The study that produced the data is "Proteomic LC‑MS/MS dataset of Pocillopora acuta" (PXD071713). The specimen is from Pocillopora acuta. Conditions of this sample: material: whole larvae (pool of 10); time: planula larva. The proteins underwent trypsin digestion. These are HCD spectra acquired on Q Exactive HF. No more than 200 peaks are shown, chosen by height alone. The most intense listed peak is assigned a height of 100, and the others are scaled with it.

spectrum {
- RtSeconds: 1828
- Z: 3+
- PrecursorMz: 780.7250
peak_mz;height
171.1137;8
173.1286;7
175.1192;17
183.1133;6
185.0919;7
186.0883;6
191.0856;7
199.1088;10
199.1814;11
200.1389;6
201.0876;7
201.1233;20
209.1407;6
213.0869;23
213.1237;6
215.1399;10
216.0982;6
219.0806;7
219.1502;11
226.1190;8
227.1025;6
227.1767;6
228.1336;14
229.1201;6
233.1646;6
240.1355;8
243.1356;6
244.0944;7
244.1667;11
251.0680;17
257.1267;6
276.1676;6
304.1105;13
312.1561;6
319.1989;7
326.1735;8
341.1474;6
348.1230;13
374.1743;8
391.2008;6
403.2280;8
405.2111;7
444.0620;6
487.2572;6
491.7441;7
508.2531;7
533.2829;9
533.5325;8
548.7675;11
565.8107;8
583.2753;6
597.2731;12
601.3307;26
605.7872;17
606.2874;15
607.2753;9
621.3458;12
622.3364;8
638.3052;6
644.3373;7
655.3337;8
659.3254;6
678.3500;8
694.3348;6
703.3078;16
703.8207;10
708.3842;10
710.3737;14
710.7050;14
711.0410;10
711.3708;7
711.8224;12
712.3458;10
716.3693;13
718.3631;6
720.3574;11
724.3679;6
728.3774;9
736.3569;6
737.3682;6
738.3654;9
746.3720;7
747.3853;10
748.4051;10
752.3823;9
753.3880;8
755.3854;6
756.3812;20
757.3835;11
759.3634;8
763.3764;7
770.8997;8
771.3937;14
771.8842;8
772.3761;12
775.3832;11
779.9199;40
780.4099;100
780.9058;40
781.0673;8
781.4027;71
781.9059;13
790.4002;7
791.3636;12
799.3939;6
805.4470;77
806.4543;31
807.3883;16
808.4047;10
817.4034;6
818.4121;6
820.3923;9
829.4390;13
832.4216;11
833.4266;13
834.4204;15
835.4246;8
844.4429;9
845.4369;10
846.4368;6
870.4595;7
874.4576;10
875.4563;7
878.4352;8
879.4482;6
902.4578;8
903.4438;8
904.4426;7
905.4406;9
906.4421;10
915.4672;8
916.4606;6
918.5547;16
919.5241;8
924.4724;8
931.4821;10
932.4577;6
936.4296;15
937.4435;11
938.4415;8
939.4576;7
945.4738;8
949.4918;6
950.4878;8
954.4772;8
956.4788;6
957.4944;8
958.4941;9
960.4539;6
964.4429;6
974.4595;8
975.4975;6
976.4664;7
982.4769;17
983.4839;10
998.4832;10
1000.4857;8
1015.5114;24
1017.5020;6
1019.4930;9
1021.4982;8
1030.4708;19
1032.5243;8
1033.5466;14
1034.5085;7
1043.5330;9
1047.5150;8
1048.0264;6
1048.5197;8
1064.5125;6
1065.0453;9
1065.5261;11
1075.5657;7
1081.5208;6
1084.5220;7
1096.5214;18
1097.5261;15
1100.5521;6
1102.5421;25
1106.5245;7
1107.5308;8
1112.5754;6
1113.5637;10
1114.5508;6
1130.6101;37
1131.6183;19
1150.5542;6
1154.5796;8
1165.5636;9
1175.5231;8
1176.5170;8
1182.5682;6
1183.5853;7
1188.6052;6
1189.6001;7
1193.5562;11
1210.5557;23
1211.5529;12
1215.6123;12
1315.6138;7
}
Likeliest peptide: FVHRDTPENNPDIPFELTAK (99%)
PTMs: none | Theoretical neutral mass: 2339.1546 Da | Precursor error: -0.6 ppm | Bonds covered: 10 of 19 | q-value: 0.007 | Order not shown by the fragments: F1-V2, H3-D5, P7-E8, P14-L17, T18-K20
Fragment matches: 200.1389: y2-18, 201.1233: y2-17, 219.1502: a2, 319.1989: y3, 326.1735: internal PDI, 341.1474: internal PEN, 374.1743: internal PFE, 403.2280: y7^2, 487.2572: internal IPFE, 491.7441: b8^2, 548.7675: b9^2, 565.8107: y10^2, 597.2731: b10-17^2, 605.7872: b10^2, 606.2874: b10^2 isotope, 638.3052: b5-17, 655.3337: b5, 703.3078: b12-17^2, 711.8224: b12^2, 738.3654: b6-18, 756.3812: b6, 757.3835: b6 isotope, 759.3634: b13-18^2, 805.4470: y7, 806.4543: y7 isotope, 834.4204: y15-18^2, 954.4772: a8, 982.4769: b8, 983.4839: b8 isotope, 1033.5466: y9, 1047.5150: y18^2, 1096.5214: b9, 1097.5261: b9 isotope, 1130.6101: y10, 1131.6183: y10 isotope, 1182.5682: a10, 1210.5557: b10, 1211.5529: b10 isotope